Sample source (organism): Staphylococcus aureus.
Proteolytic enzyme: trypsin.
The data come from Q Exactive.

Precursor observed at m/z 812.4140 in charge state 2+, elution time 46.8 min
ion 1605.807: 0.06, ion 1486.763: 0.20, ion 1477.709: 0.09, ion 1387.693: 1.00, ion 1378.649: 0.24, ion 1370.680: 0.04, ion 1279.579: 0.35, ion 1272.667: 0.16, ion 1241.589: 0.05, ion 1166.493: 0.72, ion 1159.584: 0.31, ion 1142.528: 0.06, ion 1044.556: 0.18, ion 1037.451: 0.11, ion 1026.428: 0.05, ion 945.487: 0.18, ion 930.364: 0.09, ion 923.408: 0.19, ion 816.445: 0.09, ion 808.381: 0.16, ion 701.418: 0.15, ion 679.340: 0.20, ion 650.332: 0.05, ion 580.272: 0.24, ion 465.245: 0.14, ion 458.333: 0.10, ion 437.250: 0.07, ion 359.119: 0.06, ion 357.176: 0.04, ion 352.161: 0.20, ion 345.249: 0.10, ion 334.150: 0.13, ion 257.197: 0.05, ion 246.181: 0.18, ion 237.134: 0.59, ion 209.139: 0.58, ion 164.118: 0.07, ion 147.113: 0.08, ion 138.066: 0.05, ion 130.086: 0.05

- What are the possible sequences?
  HVDIDVEDNELVVK - 99%

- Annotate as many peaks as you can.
  130.09: y1-NH3; 147.11: y1; 209.14: a2; 237.13: b2; 246.18: y2; 334.15: b3-H2O; 345.25: y3; 352.16: b3; 357.18: internal NEL; 359.12: internal EDN; 437.25: a4; 458.33: y4; 465.25: b4; 580.27: b5; 679.34: b6; 701.42: y6; 808.38: b7; 816.45: y7; 923.41: b8; 945.49: y8; 1037.45: b9; 1044.56: y9; 1159.58: y10; 1166.49: b10; 1272.67: y11; 1279.58: b11; 1378.65: b12; 1387.69: y12; 1477.71: b13; 1486.76: y13

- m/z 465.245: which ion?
  The m/z 465.245 peak is b4, meaning the first 4 residues (HVDI), charge 1+.

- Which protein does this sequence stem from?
  ATP-dependent Clp protease ATP-binding subunit ClpL (clpL, Q99R88), residues 686 to 699.